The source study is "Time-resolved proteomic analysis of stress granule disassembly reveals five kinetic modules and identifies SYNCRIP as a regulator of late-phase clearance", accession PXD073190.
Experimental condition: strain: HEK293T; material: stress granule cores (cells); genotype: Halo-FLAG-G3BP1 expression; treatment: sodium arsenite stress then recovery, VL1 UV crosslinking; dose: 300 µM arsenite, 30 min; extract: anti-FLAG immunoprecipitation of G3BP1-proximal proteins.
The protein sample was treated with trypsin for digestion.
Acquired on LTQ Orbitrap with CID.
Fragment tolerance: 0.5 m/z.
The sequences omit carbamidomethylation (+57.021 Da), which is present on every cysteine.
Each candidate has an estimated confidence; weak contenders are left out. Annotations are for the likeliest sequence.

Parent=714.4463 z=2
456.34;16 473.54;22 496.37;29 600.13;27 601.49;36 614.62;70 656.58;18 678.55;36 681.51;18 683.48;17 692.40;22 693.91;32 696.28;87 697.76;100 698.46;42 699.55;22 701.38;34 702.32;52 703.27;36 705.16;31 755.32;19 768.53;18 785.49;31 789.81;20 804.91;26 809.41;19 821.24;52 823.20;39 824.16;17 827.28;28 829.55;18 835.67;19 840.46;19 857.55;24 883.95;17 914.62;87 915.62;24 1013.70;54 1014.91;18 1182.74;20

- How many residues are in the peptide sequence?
  13 residues in total.

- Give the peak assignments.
  456.34: y4-NH3 | 473.54: y4 | 496.37: b5-H2O | 601.49: y5 | 614.62: y11^2 | 705.16: prec-H2O^2 | 768.53: y7-NH3 | 785.49: y7 | 809.41: b8-H2O | 914.62: y8 | 915.62: y8+i | 1013.70: y9 | 1182.74: b11

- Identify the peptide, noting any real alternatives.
  #1 TVTLVEAIKQVVK, 99%

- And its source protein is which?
  Helicase MOV-10 (MOV10, Q9HCE1), residues 531 to 543.

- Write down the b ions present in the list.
  b11.

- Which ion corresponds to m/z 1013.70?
  mz=1013.70; ion=y9; description=the last 9 residues (VEAIKQVVK), charge 1+